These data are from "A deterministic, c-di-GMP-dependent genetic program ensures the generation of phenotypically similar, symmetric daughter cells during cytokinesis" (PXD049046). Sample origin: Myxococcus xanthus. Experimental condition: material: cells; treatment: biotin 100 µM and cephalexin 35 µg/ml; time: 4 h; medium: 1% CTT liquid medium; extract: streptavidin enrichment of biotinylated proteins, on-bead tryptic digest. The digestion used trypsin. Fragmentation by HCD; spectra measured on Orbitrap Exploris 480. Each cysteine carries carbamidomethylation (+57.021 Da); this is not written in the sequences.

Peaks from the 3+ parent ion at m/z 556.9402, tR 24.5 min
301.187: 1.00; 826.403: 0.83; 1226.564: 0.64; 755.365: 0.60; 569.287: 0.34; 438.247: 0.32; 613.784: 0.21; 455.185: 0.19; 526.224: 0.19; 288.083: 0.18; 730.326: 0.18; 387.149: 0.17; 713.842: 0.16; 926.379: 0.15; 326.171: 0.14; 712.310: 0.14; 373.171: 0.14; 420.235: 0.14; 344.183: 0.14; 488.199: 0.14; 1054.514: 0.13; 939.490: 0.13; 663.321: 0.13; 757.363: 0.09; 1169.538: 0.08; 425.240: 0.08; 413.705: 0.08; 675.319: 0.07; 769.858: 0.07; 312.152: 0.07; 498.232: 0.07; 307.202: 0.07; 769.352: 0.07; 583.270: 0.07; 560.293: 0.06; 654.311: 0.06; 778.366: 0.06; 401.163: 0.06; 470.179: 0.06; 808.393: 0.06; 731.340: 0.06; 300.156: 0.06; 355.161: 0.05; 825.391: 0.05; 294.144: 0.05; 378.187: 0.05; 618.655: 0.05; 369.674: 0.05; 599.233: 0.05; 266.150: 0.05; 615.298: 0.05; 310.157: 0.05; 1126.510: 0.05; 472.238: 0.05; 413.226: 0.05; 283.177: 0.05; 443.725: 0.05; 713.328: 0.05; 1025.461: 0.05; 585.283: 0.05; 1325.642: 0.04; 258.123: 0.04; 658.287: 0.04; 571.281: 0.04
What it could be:
  IETVGDDIAWMHPGK [very strong, 99%]
Formula: C74H113N19O23S; Calculated monoisotopic mass: 1667.7977 Da; Mass error: +0.6 ppm; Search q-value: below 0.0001; Protein: Phosphoenolpyruvate carboxykinase [GTP] (pckG, A0AAE6KWQ7); Residues: 282-296; Stretches of unproven order: P13-K15
Fragment assignments:
301.187: 1.00 [y3]; 826.403: 0.83 [y7]; 1226.564: 0.64 [y11]; 755.365: 0.60 [y6]; 569.287: 0.34 [y5]; 438.247: 0.32 [y4]; 613.784: 0.21 [y11^2]; 455.185: 0.19 [internal WMH]; 526.224: 0.19 [internal AWMH]; 288.083: 0.18 [internal GDD]; 730.326: 0.18 [b7]; 387.149: 0.17 [internal VGDD]; 713.842: 0.16 [y13^2]; 926.379: 0.15 [none]; 326.171: 0.14 [b3-H2O]; 712.310: 0.14 [b7-H2O]; 373.171: 0.14 [internal TVGD]; 420.235: 0.14 [y4-H2O]; 344.183: 0.14 [b3]; 488.199: 0.14 [none]; 1054.514: 0.13 [y9]; 939.490: 0.13 [y8]; 663.321: 0.13 [y12^2]; 757.363: 0.09 [none]; 1169.538: 0.08 [y10]; 425.240: 0.08 [b4-H2O]; 413.705: 0.08 [y7^2]; 675.319: 0.07 [none]; 769.858: 0.07 [y14-NH3^2]; 312.152: 0.07 [none]; 498.232: 0.07 [none]; 307.202: 0.07 [none]; 769.352: 0.07 [none]; 583.270: 0.07 [none]; 560.293: 0.06 [none]; 654.311: 0.06 [y12-H2O^2]; 778.366: 0.06 [y14^2]; 401.163: 0.06 [none]; 470.179: 0.06 [none]; 808.393: 0.06 [none]; 731.340: 0.06 [none]; 300.156: 0.06 [internal DIA]; 355.161: 0.05 [none]; 825.391: 0.05 [none]; 294.144: 0.05 [none]; 378.187: 0.05 [y6^2]; 618.655: 0.05 [none]; 369.674: 0.05 [y6-NH3^2]; 599.233: 0.05 [none]; 266.150: 0.05 [none]; 615.298: 0.05 [b6]; 310.157: 0.05 [none]; 1126.510: 0.05 [none]; 472.238: 0.05 [none]; 413.226: 0.05 [none]; 283.177: 0.05 [y3-H2O]; 443.725: 0.05 [none]; 713.328: 0.05 [none]; 1025.461: 0.05 [none]; 585.283: 0.05 [none]; 1325.642: 0.04 [y12]; 258.123: 0.04 [internal AW]; 658.287: 0.04 [none]; 571.281: 0.04 [none]